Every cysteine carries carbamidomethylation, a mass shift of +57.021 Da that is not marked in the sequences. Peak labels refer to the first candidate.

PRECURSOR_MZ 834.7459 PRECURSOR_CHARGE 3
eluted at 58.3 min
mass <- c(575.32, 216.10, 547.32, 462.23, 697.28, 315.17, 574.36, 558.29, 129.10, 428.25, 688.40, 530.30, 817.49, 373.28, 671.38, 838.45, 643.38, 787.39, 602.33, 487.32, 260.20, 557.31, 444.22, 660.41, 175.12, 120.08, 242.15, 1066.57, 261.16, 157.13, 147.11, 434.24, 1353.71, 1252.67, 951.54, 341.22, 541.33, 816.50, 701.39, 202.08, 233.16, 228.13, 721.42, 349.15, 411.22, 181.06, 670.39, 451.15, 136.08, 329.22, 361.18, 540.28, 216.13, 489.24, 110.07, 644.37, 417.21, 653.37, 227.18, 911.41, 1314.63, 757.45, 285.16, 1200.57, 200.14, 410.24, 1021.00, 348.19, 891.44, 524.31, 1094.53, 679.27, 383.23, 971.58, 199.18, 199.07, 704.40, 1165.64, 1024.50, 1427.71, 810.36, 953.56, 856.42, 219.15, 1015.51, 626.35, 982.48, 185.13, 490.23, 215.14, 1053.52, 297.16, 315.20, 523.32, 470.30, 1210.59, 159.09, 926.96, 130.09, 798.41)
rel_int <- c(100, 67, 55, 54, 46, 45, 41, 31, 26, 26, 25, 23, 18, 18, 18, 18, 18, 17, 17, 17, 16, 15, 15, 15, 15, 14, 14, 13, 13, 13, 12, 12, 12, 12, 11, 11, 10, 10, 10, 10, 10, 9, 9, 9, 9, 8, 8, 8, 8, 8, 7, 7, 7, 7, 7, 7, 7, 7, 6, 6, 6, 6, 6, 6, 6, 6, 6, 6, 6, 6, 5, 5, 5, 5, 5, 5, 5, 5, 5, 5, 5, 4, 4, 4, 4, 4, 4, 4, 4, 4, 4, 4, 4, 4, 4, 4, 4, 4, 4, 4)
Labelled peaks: 175.12 y1; 361.18 y3; 489.24 y4; 602.33 y5; 701.39 y6; 838.45 y7; 951.54 y8; 1066.57 y9; 1165.64 y10; 1252.67 y11; 1353.71 y12; 798.41 y14(2+); 891.44 y16(2+); 926.96 y17(2+); 1021.00 y19(2+); 1094.53 y20(2+); 216.10 b2; 315.17 b3; 462.23 b4; 199.07 b2-NH3; 297.16 b3-H2O; 444.22 b4-H2O; 434.24 a4; 341.22 int(VLQ); 110.07 H immonium; 120.08 F immonium
Shortlist:
  SQVFSTAADNQTSVDIHVLQGER [almost certain, 99%]
Mods: none; Molecular formula: C105H168N32O39; Monoisotopic mass: 2501.2146 Da; Mass error: +0.5 ppm; Backbone bonds with an ion: 17 of 22; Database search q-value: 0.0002; Observed mass: 2501.216 Da

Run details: Digestion: trypsin. Precursors were fragmented using HCD; instrument: Orbitrap Exploris 480.